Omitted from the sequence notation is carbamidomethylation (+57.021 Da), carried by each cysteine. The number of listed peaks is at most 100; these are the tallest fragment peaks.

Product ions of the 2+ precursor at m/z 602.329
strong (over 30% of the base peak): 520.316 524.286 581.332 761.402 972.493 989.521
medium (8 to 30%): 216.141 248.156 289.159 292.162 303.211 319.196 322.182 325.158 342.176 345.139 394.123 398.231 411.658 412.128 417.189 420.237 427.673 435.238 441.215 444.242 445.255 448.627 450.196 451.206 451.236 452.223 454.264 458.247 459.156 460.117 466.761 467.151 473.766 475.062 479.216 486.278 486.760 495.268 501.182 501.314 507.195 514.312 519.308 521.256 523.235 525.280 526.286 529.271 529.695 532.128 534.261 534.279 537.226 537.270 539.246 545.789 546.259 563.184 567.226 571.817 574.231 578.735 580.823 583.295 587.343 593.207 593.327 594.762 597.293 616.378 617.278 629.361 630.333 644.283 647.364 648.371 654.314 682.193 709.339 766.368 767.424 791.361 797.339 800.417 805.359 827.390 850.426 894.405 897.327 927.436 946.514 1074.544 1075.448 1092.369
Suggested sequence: ITGK[Carbamyl]NQVTATK
Certainty: 90%
Mods: carbamylation on K4; Calculated monoisotopic mass: 1202.6619 Da; Cleavages seen: 10 of 10; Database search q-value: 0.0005
Peak labels:
* 248.16 = y2
* 319.20 = y3
* 420.24 = y4
* 519.31 = y5
* 647.36 = y6
* 761.40 = y7
* 466.76 = y8++
* 989.52 = y9
* 495.27 = y9++
* 545.79 = y10++
* 529.27 = b10++
* 629.36 = y6-H2O
* 630.33 = y6-NH3
* 458.25 = y8-NH3++
* 972.49 = y9-NH3
* 486.76 = y9-NH3++
* 537.27 = y10-NH3++
* 593.33 = precursor-H2O++

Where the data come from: The sample: organism: Macaca fascicularis; material: sperm. Proteins were subjected to digestion with trypsin. Instrument used: timsTOF Pro.